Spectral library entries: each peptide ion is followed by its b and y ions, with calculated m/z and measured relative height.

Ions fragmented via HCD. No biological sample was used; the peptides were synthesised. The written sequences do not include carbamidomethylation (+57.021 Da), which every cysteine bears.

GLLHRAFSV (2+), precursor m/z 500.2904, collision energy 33
118.09, 10 "y1"
171.11, 20 "b2"
205.12, 21 "y2"
284.20, 2 "b3"
289.18, 10 "b5 2+"
324.70, 13 "b6 2+"
352.19, 1 "y3"
358.70, 41 "y6 2+"
398.23, 13 "b7 2+"
415.24, 28 "y7 2+"
421.26, 3 "b4"
441.75, 10 "b8 2+"
471.78, 4 "y8 2+"
577.36, 8 "b5"
579.32, 34 "y5"
648.39, 10 "b6"
716.38, 100 "y6"
795.46, 11 "b7"
829.47, 61 "y7"
882.49, 4 "b8"

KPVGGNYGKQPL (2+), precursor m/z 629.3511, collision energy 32
132.10, 4 "y1"
226.15, 4 "b2"
229.15, 100 "y2"
325.22, 4 "b3"
357.21, 3 "y3"
382.24, 1 "b4"
439.27, 1 "b5"
485.31, 1 "y4"
515.28, 13 "b10 2+"
542.33, 1 "y5"
553.31, 2 "b6"
563.80, 5 "b11 2+"
565.30, 3 "y11 2+"
716.37, 6 "b7"
773.39, 13 "b8"
876.46, 1 "y8"
901.49, 30 "b9"
933.48, 3 "y9"
1029.55, 42 "b10"
1032.55, 2 "y10"
1129.60, 4 "y11"

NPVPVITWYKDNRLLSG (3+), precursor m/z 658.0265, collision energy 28
163.07, 2 "y2"
212.10, 12 "b2"
311.17, 26 "b3"
451.76, 1 "y8 2+"
533.29, 3 "y9 2+"
626.33, 2 "y10 2+"
659.38, 5 "y6"
676.85, 4 "y11 2+"
733.39, 8 "y12 2+"
774.41, 6 "y7"
782.93, 4 "y13 2+"
831.45, 100 "y14 2+"
880.99, 6 "y15 2+"
902.51, 5 "y8"
1065.57, 6 "y9"
1251.65, 3 "y10"
1352.70, 4 "y11"
1465.78, 1 "y12"

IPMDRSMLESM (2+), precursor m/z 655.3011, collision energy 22
150.06, 11 "y1"
211.14, 8 "b2"
237.09, 37 "y2"
342.18, 1 "b3"
366.13, 7 "y3"
416.20, 2 "b7 2+"
457.21, 2 "b4"
472.74, 3 "b8 2+"
479.22, 4 "y4"
537.26, 31 "b9 2+"
550.23, 2 "y9 2+"
580.78, 26 "b10 2+"
598.76, 100 "y10 2+"
613.31, 3 "b5"
831.39, 10 "b7"
853.39, 2 "y7"
944.47, 17 "b8"
968.42, 4 "y8"
1073.51, 35 "b9"
1099.46, 16 "y9"
1160.54, 7 "b10"
1196.51, 17 "y10"

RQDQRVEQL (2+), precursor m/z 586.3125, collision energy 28
260.16, 6 "y2"
285.17, 6 "b2"
342.68, 8 "b5 2+"
392.21, 6 "b6 2+"
400.19, 100 "b3"
456.74, 33 "b7 2+"
520.77, 19 "b8 2+"
528.25, 5 "b4"
772.43, 99 "y6"
887.46, 9 "y7"
1015.52, 14 "y8"

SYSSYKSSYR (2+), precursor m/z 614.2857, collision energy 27
175.12, 8 "y1"
251.10, 36 "b2"
338.13, 13 "b3"
338.18, 2 "y2"
402.21, 5 "y6 2+"
425.17, 2 "b4"
425.21, 6 "y3"
445.72, 19 "y7 2+"
489.24, 100 "y8 2+"
512.25, 41 "y4"
570.77, 18 "y9 2+"
640.34, 38 "y5"
716.33, 1 "b6"
803.40, 25 "y6"
890.44, 29 "y7"
977.47, 70 "y8"
1053.45, 2 "b9"